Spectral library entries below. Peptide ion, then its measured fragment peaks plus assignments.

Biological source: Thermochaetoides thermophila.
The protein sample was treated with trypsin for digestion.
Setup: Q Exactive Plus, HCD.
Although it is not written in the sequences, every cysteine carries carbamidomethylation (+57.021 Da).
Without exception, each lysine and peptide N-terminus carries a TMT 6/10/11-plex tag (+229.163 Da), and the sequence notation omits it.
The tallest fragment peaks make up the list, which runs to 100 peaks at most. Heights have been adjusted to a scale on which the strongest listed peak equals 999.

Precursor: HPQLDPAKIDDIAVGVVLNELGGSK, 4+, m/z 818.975
110.071 29 H immonium
120.080 45
136.075 34
149.541 39
149.547 60
149.553 130
149.561 92
149.567 69
149.574 35
159.091 28
173.465 61
226.081 35 internal NE-H2O
228.134 51 internal LN
230.170 172 tag ion
244.092 97 internal NE
248.180 50
327.202 31 internal VLN
357.175 75 internal QLD
367.228 203 b1
376.275 227 y1
410.729 86 b5++
445.267 82
456.244 31 internal VLNE
463.307 131 y2
473.327 55
478.227 44
478.728 62
505.317 66
520.328 290 y3
559.339 29 y4-H2O
563.649 143 b11+++
576.347 39
577.349 999 y4
592.011 33
601.345 124 b12+++
604.387 39
612.332 28
625.023 200 b13+++
658.044 67 b14+++
658.380 94 b14+++ M+1
673.401 43 b8++
677.053 286 b15+++
689.370 29
690.433 416 y5
701.079 27
710.074 43 b16+++
710.411 74 b16+++ M+1
730.445 46
743.432 34
745.912 45
776.113 29
784.458 51 y14-NH3++
787.457 79 b10++
789.962 53
790.460 143
798.436 74
798.634 79
798.837 106
799.038 78
801.463 38 y6-H2O
811.462 28
811.963 57
815.476 29
844.970 234 b11++
861.824 83 b20+++
862.977 38
865.216 27
865.474 27
869.475 27
873.497 28
882.508 29
894.481 28
900.808 29
901.517 109 b12++
916.496 57 y7-NH3
923.540 44
933.520 197 y7
936.533 39
937.031 372 b13++
944.486 35
948.856 65
964.520 29
972.563 29
986.564 238 b14++
1002.546 36
1007.880 30
1014.581 52
1015.076 630 b15++
1029.576 43 y8-NH3
1046.604 92 y8
1050.613 67
1053.610 28
1064.105 36
1064.610 467 b16++
1114.144 256 b17++
1170.685 66 b18++
1186.636 31
1210.700 28
1292.733 27
1308.766 26
ID confidence: near certain, 99%

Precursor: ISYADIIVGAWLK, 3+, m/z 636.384
110.071 10
111.731 12
120.080 20
132.080 11
136.075 21 Y immonium
157.096 31 internal VG
159.091 263 W immonium
170.059 21
173.460 23
173.470 98
185.164 31 internal IV-CO
187.086 25
198.076 15
213.158 22 internal IV
228.133 17 internal VGA
230.113 14
230.128 14 internal AW-CO
230.169 88 tag ion
248.180 18
255.148 12
258.122 30 internal AW
270.180 23 internal IVG
272.175 13
313.222 13
315.143 33 internal GAW
329.708 51 y3-NH3++
332.696 17
338.223 13 y3++
343.253 27 b1
350.138 10
359.249 13 y1-NH3
375.272 24
376.274 609 y1
376.295 12
376.303 10
390.209 31
432.754 13
446.750 88
473.287 11
480.287 10
482.233 16
488.353 16
489.358 519 y2
503.294 111
552.828 71
581.339 22
592.769 10
593.349 49 b3
664.388 59 b4
674.433 15
675.437 367 y3
694.307 11
709.897 27
746.475 130 y4
778.331 10
778.408 49
779.412 999 b5
779.499 15
786.502 10
802.499 15
803.083 11
803.407 15
803.495 531 y5
855.499 19
864.501 27 a6
891.498 45
892.496 998 b6
902.564 211 y6
977.584 31 a7
987.569 17 b7-H2O
1004.579 15
1005.579 355 b7
1015.648 19 y7
1079.547 11
1104.648 45 b8
1161.668 71 b9
1190.777 11
1232.704 95 b10
1891.775 11
1905.847 11
ID confidence: near certain, 99%